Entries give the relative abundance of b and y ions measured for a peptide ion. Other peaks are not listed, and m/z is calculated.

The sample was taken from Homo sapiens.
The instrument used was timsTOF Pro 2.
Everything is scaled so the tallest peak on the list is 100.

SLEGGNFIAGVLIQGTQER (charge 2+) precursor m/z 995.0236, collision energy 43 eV
432.220 | 46 (y3)
444.209 | 57 (b5)
558.252 | 62 (b6)
590.289 | 42 (y5)
705.320 | 100 (b7)
718.348 | 27 (y6)
818.404 | 44 (b8)
831.432 | 49 (y7)
889.441 | 69 (b9)
944.516 | 67 (y8)
946.463 | 35 (b10)
1043.584 | 50 (y9)
1045.531 | 50 (b11)
1100.606 | 47 (y10)
1158.615 | 41 (b12)
1171.643 | 31 (y11)
1271.699 | 56 (b13)
1284.727 | 33 (y12)
1659.881 | 18 (y16)

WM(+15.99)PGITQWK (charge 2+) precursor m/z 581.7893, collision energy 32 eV
334.122 | 100 (b2)
431.175 | 83 (b3)
562.298 | 73 (y4)
732.404 | 68 (y6)
829.457 | 37 (y7)

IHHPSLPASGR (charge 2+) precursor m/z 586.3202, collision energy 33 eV
251.150 | 14 (b2)
388.209 | 44 (b3)
487.262 | 27 (y5)
685.378 | 26 (b6)
687.378 | 64 (y7)
784.431 | 100 (y8)
921.490 | 40 (y9)

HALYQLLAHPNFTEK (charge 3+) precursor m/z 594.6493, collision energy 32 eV
307.158 | 13 (b5^2)
363.700 | 28 (b6^2)
377.203 | 87 (y3)
472.235 | 49 (y8^2)
524.271 | 41 (y4)
613.309 | 21 (b5)
629.838 | 48 (b11^2)
726.393 | 72 (b6)
735.367 | 57 (y6)
787.422 | 23 (y13^2)
818.418 | 100 (b14^2)
822.941 | 21 (y14^2)
839.477 | 29 (b7)
872.426 | 20 (y7)
910.515 | 30 (b8)
943.463 | 18 (y8)
1047.573 | 14 (b9)
1056.547 | 46 (y9)
1169.631 | 18 (y10)

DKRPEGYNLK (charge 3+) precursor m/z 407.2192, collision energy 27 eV
400.230 | 77 (b3)
410.714 | 63 (y7^2)
423.709 | 63 (b7^2)
480.730 | 64 (b8^2)
488.764 | 100 (y8^2)
537.303 | 55 (y4)
552.812 | 33 (y9^2)
594.325 | 46 (y5)
626.326 | 53 (b5)
683.347 | 87 (b6)
723.367 | 63 (y6)
820.420 | 52 (y7)
846.410 | 71 (b7)
960.453 | 79 (b8)

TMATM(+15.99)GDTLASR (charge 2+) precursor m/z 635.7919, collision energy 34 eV
446.272 | 71 (y4)
719.368 | 99 (y7)
825.312 | 61 (b8)
866.404 | 100 (y8)
967.451 | 59 (y9)
1038.488 | 49 (y10)

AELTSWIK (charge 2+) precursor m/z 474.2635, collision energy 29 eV
260.197 | 52 (y2)
314.171 | 39 (b3)
415.219 | 33 (b4)
446.276 | 20 (y3)
533.308 | 52 (y4)
634.356 | 100 (y5)
688.330 | 43 (b6)
747.440 | 36 (y6)
876.483 | 34 (y7)

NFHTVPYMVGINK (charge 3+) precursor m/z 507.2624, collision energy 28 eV
261.156 | 36 (y2)
374.240 | 22 (y3)
431.261 | 42 (y4)
461.247 | 41 (y8^2)
500.225 | 29 (b4)
530.330 | 46 (y5)
599.294 | 100 (b5)
661.370 | 24 (y6)
824.433 | 42 (y7)
859.410 | 53 (b7)
921.486 | 37 (y8)
990.450 | 24 (b8)

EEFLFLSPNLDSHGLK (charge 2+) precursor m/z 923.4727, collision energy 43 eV
406.161 | 90 (b3)
519.245 | 84 (b4)
666.313 | 98 (b5)
980.516 | 57 (y9)
1067.548 | 100 (y10)
1077.525 | 21 (b9)
1180.632 | 52 (y11)
1327.700 | 16 (y12)

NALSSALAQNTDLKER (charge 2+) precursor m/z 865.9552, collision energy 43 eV
299.171 | 100 (b3)
386.203 | 64 (b4)
545.341 | 62 (y4)
657.357 | 50 (b7)
660.367 | 35 (y5)
728.394 | 15 (b8)
856.452 | 32 (b9)
875.458 | 44 (y7)
1003.517 | 31 (y8)
1071.543 | 48 (b11)
1074.554 | 38 (y9)
1187.638 | 23 (y10)
1258.675 | 10 (y11)
1345.707 | 4 (y12)
1432.739 | 34 (y13)